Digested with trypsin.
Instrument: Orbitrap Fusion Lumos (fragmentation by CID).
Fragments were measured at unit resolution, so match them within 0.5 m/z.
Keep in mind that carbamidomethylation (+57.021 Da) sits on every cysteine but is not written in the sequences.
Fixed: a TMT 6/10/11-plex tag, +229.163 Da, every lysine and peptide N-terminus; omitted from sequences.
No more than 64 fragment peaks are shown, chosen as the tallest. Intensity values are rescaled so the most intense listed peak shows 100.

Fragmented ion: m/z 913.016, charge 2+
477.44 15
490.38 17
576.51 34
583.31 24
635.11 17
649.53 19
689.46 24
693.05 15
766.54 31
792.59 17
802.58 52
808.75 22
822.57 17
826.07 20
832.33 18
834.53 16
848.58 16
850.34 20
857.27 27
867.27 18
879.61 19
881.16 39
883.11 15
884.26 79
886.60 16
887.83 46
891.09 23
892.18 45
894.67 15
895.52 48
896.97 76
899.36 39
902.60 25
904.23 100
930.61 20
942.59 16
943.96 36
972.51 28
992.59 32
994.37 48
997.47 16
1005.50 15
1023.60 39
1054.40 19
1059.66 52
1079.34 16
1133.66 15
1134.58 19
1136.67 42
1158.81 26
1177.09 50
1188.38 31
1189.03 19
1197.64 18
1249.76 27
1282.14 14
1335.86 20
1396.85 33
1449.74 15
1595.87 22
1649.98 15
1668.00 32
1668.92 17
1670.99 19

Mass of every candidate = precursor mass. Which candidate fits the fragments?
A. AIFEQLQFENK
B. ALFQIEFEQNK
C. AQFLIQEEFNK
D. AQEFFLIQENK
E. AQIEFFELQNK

Option: C; peptide: AQFLIQEEFNK.

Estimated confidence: 0.99
Fragment ions: y2 = 490.38 | b3 = 576.51 | b4 = 689.46 | y4 = 766.54 | b5 = 802.58 | y5 = 895.52 | a6 = 902.60 | prec-H2O^2+ = 904.23 | b6 = 930.61 | y6 = 1023.60 | b7 = 1059.66 | y7 = 1136.67 | y8 = 1249.76 | b9 = 1335.86 | y9 = 1396.85 | b10 = 1449.74